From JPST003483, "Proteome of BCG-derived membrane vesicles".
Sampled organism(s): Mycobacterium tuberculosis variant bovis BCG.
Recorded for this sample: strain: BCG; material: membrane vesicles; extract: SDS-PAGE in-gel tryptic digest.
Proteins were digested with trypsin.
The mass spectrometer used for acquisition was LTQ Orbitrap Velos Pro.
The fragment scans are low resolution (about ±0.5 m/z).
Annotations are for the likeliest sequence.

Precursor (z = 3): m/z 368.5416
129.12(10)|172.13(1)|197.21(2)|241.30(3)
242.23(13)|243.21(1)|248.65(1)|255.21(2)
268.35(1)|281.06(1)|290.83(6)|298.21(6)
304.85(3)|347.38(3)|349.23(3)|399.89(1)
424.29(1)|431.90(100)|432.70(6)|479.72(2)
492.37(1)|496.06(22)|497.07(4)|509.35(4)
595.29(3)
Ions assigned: 349.23 (y2 +C[+71.0371]R); 595.29 (y4 +VM[+15.9949]); 298.21 (y4^2); 431.90 (y7^2 +PGI); 496.06 (y8^2 +K); 242.23 (b2 +LK); 509.35 (b5 +PGI); 304.85 (b6^2 +V)
Shortlist:
#1 LKPGIVM[+15.9949]C[+71.0371]R (75%)
#2 something unlisted (25%)